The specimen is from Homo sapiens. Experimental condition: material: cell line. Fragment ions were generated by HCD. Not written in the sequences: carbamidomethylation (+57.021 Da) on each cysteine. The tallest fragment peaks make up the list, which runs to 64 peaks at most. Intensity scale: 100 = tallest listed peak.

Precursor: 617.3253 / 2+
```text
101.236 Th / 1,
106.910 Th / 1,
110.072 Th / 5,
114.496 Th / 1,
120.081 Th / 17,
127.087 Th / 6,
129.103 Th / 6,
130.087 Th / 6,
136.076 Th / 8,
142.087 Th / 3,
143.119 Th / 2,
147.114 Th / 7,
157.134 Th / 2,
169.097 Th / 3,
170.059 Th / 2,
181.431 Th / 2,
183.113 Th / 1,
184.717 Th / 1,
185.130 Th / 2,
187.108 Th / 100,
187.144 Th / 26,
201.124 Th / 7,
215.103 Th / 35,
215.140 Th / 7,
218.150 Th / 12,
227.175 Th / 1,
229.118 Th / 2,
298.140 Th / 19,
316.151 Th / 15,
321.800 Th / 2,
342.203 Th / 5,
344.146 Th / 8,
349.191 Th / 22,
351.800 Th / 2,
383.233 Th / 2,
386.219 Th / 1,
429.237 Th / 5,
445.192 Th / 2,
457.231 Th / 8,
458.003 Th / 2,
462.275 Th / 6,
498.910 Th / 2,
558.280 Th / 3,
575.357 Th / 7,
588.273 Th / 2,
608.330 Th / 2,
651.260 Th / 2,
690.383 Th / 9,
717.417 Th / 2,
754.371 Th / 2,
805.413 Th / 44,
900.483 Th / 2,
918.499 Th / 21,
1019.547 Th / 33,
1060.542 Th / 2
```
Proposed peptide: DVTLDDLIMAK
Confidence: very high
Runners-up: -
Mods: none
Elemental formula: C53H92N12O19S
Calculated monoisotopic mass: 1232.6322 Da
Share of listed intensity explained: 84%
Protein's organism: Homo sapiens
Measured neutral mass: 1232.636 Da
Order not shown by the fragments: D1-V2
Labelled peaks:
```text
101.236 Th / 1 "none",
106.910 Th / 1 "none",
110.072 Th / 5 "none",
114.496 Th / 1 "none",
120.081 Th / 17 "none",
127.087 Th / 6 "none",
129.103 Th / 6 "y1-H2O",
130.087 Th / 6 "y1-NH3",
136.076 Th / 8 "none",
142.087 Th / 3 "none",
143.119 Th / 2 "none",
147.114 Th / 7 "y1",
157.134 Th / 2 "none",
169.097 Th / 3 "none",
170.059 Th / 2 "none",
181.431 Th / 2 "none",
183.113 Th / 1 "none",
184.717 Th / 1 "none",
185.130 Th / 2 "none",
187.108 Th / 100 "a2",
187.144 Th / 26 "int. TL-CO",
201.124 Th / 7 "y2-NH3",
215.103 Th / 35 "b2",
215.140 Th / 7 "int. TL",
218.150 Th / 12 "y2",
227.175 Th / 1 "int. LI",
229.118 Th / 2 "int. LD",
298.140 Th / 19 "b3-H2O",
316.151 Th / 15 "b3",
321.800 Th / 2 "none",
342.203 Th / 5 "int. DLI",
344.146 Th / 8 "int. LDD",
349.191 Th / 22 "y3",
351.800 Th / 2 "none",
383.233 Th / 2 "none",
386.219 Th / 1 "none",
429.237 Th / 5 "b4",
445.192 Th / 2 "int. TLDD",
457.231 Th / 8 "int. LDDL",
458.003 Th / 2 "none",
462.275 Th / 6 "y4",
498.910 Th / 2 "none",
558.280 Th / 3 "none",
575.357 Th / 7 "y5",
588.273 Th / 2 "none",
608.330 Th / 2 "none",
651.260 Th / 2 "none",
690.383 Th / 9 "y6",
717.417 Th / 2 "none",
754.371 Th / 2 "b7-H2O",
805.413 Th / 44 "y7",
900.483 Th / 2 "y8-H2O",
918.499 Th / 21 "y8",
1019.547 Th / 33 "y9",
1060.542 Th / 2 "none"
```